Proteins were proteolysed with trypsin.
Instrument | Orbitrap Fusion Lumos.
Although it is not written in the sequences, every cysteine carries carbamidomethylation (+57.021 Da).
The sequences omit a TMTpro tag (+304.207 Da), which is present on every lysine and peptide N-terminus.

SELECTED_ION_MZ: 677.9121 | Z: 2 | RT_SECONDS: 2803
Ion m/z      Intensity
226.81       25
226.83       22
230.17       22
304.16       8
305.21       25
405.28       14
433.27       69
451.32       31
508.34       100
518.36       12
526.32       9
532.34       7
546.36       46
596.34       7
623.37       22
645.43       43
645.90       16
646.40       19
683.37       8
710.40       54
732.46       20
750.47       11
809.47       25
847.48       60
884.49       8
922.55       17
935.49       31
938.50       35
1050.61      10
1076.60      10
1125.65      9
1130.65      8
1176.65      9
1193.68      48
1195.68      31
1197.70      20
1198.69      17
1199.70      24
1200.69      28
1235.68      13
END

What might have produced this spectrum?
QLVSDGK
Estimated probability: 99%

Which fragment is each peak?
508.34 = y2, 433.27 = b1, 847.48 = b5, 710.40 = y4, 546.36 = b2, 645.43 = b3, 451.32 = y1, 305.21 = cleaved tag, 809.47 = y5, 623.37 = y3, 732.46 = b4, 922.55 = y6, 405.28 = a1, 518.36 = a2

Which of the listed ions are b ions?
b1, b2, b3, b4 and b5.

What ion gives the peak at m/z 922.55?
m/z 922.55 is assigned as y6, that is, the last 6 residues (LVSDGK), charge 1+.

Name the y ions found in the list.
y1, y2, y3, y4, y5 and y6.